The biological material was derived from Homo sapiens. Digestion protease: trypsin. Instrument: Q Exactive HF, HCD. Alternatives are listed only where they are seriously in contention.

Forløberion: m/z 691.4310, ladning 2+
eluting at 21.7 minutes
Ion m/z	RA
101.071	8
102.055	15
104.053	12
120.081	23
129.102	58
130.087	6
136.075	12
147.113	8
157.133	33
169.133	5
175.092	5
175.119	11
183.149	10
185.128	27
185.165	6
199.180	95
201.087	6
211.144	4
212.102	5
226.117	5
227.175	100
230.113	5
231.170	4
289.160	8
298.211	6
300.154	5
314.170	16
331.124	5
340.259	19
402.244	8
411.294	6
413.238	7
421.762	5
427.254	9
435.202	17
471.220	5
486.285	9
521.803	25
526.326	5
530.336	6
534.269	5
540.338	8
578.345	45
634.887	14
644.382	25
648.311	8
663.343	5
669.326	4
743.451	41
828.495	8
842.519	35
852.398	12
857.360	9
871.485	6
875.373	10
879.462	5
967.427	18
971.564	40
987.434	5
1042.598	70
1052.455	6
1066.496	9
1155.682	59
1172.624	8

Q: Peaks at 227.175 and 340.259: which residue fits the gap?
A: Spacing 113.084 -> leucine or isoleucine (L/I), residue mass 113.084.

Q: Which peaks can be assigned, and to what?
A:
  102.055 E immonium
  157.133 internal-IA-CO
  175.119 y(1)
  185.128 internal-IA
  199.180 a(2)
  201.087 internal-AE
  227.175 b(2)
  289.160 y(2)
  298.211 internal-IIA
  300.154 internal-AEV
  314.170 internal-IAE
  340.259 b(3)
  402.244 y(3)
  411.294 b(4)
  413.238 internal-IAEV
  421.762 y(7) 2+
  427.254 internal-IIAE
  486.285 y(8) 2+
  521.803 y(9) 2+
  530.336 y(4)
  540.338 b(5)
  578.345 y(10) 2+
  634.887 y(11) 2+
  644.382 y(5)
  743.451 y(6)
  842.519 y(7)
  971.564 y(8)
  1042.598 y(9)
  1155.682 y(10)

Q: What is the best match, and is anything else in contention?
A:
#1 IIIAEVVNKINR - 99%

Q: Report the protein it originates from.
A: Unconventional myosin-Ib (MYO1B, O43795), residues 987 to 998.

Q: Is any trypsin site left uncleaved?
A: missed=1; after K9.

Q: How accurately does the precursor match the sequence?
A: From the calculated m/z, 691.4299, an error of +1.6 ppm follows.